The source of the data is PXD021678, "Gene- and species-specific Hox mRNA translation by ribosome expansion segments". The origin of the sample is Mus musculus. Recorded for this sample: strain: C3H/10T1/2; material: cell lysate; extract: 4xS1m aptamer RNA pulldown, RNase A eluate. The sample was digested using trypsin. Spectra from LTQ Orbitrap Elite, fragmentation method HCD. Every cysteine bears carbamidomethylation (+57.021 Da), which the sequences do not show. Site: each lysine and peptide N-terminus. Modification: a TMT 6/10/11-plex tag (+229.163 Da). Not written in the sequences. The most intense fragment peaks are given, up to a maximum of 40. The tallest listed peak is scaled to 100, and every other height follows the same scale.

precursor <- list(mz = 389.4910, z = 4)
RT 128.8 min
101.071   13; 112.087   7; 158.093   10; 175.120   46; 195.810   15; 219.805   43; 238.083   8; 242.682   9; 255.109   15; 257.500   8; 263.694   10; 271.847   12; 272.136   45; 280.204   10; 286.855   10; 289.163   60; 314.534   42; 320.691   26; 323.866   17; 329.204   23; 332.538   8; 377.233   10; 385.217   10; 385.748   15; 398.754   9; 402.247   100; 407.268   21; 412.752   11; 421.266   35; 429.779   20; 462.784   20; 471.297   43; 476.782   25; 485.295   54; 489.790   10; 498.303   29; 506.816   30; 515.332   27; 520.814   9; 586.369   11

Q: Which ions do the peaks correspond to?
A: 175.120 y1, 289.163 y2, 402.247 y3, 515.332 y4, 586.369 y5, 329.204 b3++, 219.805 b3+++, 385.748 b4++, 257.500 b4+++, 421.266 b5++, 485.295 b6++, 323.866 b6+++, 520.814 b7++, 158.093 y1-NH3, 272.136 y2-NH3, 385.217 y3-NH3, 498.303 y4-NH3, 320.691 b3-NH3++, 377.233 b4-NH3++, 412.752 b5-NH3++, 476.782 b6-NH3++, 101.071 Imm-Q, 112.087 Imm-R-NH3

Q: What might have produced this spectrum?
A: RRDLAQALINR
Probability correct: 0.99

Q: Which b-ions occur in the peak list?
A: b3, b4, b5, b6 and b7.

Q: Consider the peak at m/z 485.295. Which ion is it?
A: Identity of m/z 485.295: b6++ - the first 6 residues (RRDLAQ), charge 2+.

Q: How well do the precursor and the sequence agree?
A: Theoretical m/z = 389.4902, thus error = +2.1 ppm.